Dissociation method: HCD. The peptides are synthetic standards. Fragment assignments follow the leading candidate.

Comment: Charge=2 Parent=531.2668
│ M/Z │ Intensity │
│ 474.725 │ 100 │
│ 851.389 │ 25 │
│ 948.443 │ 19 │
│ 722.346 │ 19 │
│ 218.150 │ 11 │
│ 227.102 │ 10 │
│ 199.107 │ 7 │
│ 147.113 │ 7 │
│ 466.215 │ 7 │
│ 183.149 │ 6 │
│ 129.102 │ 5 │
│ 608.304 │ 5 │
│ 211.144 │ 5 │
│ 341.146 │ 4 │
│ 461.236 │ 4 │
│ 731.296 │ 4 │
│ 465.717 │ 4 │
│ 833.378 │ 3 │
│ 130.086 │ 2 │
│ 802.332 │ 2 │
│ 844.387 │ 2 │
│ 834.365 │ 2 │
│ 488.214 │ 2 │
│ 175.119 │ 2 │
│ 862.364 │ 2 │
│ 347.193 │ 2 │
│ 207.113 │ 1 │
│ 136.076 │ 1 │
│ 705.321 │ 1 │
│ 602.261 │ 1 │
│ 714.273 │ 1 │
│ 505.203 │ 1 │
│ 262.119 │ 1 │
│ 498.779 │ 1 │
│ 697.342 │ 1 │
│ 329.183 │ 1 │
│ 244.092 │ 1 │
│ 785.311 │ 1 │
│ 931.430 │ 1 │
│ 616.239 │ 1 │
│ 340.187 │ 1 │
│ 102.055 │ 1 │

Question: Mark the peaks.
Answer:
* 102.055 = E immonium
* 129.102 = y1-H2O
* 130.086 = y1-NH3
* 147.113 = y1
* 183.149 = a2
* 199.107 = internal-PE-CO
* 211.144 = b2
* 218.150 = y2
* 227.102 = internal-PE
* 244.092 = internal-EN
* 262.119 = internal-NF
* 329.183 = y3-H2O
* 340.187 = b3
* 341.146 = internal-PEN
* 347.193 = y3
* 461.236 = y4
* 465.717 = y8-H2O^2
* 466.215 = y8-NH3^2
* 474.725 = y8^2
* 488.214 = internal-PENF
* 505.203 = internal-ENFN
* 602.261 = internal-PENFN
* 608.304 = y5
* 705.321 = y6-NH3
* 722.346 = y6
* 731.296 = internal-PENFNE
* 833.378 = y7-H2O
* 834.365 = y7-NH3
* 844.387 = b7
* 851.389 = y7
* 948.443 = y8

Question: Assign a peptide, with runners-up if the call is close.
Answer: LPENFNEAK (confidence 0.99)

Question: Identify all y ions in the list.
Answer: y1, y2, y3, y4, y5, y6, y7 and y8.

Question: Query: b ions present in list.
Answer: b2, b3 and b7.

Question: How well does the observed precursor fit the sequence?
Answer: m/z (calc) = 531.2667; error = +0.1 ppm.

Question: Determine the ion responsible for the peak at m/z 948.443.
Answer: The peak at m/z 948.443 is y8: the last 8 residues (PENFNEAK), charge 1+.